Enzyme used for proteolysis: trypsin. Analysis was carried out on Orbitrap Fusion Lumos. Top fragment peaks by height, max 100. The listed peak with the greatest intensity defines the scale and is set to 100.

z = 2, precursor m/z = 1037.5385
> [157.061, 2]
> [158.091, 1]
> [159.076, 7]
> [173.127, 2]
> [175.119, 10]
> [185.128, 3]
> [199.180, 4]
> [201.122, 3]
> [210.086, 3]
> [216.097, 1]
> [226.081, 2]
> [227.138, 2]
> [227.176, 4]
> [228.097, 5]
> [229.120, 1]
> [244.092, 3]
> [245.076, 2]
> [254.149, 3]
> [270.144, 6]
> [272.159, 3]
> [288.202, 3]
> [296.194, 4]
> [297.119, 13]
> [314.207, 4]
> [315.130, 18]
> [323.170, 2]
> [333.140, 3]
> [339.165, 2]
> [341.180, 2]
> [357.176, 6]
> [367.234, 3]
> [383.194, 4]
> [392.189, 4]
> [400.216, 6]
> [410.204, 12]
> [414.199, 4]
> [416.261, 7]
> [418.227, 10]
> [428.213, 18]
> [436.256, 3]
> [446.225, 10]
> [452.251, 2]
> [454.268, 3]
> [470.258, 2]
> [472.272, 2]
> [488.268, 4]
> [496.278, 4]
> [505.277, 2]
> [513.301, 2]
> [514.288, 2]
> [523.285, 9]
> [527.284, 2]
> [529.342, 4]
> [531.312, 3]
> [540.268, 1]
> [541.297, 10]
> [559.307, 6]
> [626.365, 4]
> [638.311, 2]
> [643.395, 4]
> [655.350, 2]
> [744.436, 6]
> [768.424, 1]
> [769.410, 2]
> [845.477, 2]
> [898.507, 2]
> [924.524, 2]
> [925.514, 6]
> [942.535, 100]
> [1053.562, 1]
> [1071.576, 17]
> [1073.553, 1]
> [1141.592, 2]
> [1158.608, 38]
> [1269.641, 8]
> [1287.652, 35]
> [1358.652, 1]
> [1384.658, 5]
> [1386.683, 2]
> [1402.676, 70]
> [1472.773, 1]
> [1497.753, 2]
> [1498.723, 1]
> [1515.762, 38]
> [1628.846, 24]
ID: ASSSILIDESEPTTNIQIR
Certainty: 0.99
Mods: none
Theoretical neutral mass: 2073.0590 Da
Mass error: +1.7 ppm
Matched intensity: 79%
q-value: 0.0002
Observed mass: 2073.062 Da
Order not shown by the fragments: A1-S2, T14-N15
Fragment matches: {"942.535": "y_8", "1402.676": "y_12", "1515.762": "y_13", "1158.608": "y_10", "1287.652": "y_11", "1628.846": "y_14", "428.213": "b_5-H2O", "315.130": "b_4-H2O", "1071.576": "y_9", "446.225": "b_5", "175.119": "y_1", "418.227": "a_5", "541.297": "b_6-H2O", "1269.641": "y_11-H2O", "416.261": "y_3", "159.076": "b_2", "925.514": "y_8-NH3", "559.307": "b_6", "744.436": "y_6", "1384.658": "y_12-H2O", "228.097": "b_3-H2O", "227.176": "int. IL", "529.342": "y_4", "626.365": "y_5-NH3", "296.194": "int. SIL-H2O", "414.199": "int. PTTN", "314.207": "int. SIL", "199.180": "int. IL-CO", "288.202": "y_2", "333.140": "b_4", "531.312": "a_6", "201.122": "int. SI", "1141.592": "y_10-NH3", "527.284": "y_9-H2O++", "924.524": "y_8-H2O", "245.076": "int. DE", "173.127": "int. SI-CO", "845.477": "y_7", "1497.753": "y_13-H2O", "769.410": "b_8-H2O", "1053.562": "y_9-H2O", "158.091": "y_1-NH3", "1498.723": "y_13-NH3", "216.097": "int. TN", "229.120": "int. ID"}